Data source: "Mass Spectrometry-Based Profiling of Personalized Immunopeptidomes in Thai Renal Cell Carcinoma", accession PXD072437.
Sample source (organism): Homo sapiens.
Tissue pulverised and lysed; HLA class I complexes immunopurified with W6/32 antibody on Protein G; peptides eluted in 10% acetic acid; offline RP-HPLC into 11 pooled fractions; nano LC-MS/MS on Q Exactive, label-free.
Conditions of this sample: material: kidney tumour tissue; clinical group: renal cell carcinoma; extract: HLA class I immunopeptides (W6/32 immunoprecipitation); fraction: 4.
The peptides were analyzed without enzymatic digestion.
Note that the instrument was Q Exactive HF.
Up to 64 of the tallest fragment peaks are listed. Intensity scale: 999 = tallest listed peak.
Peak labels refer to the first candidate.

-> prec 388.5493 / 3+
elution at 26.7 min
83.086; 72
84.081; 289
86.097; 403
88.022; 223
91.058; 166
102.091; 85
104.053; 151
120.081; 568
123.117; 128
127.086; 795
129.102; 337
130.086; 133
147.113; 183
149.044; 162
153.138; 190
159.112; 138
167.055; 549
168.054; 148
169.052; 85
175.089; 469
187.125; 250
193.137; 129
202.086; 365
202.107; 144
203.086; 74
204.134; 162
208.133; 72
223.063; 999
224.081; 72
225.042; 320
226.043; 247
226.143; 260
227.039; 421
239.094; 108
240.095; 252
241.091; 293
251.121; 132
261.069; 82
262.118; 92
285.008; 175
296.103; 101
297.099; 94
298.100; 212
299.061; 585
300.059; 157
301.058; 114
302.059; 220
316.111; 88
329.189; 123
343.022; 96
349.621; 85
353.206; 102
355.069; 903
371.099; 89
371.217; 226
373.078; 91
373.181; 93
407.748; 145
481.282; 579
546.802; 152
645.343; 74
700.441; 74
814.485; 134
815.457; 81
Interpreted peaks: y_1 (147.113) | y_2 (204.134) | y_3(2+) (159.112) | y_6 (700.441) | y_7 (814.485) | y_7(2+) (407.748) | y_8(2+) (481.282) | y_9(2+) (546.802) | b_2 (203.086) | y_1-H2O (129.102) | y_1-NH3 (130.086) | a_2 (175.089) | immonium K-NH3 (84.081) | immonium L/I (86.097) | immonium M (104.053) | immonium F (120.081)
Putative peptide: AMFNIRNIGK, 0.99
Modifications: none | Formula: C51H86N16O13S | Calculated monoisotopic mass: 1162.6281 Da | Precursor mass error: -1.7 ppm | Backbone bonds with an ion: 7 of 9 | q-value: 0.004 | Protein's organism: Homo sapiens | Neutral mass: 1162.626 Da | Order taken from the database: I5-N7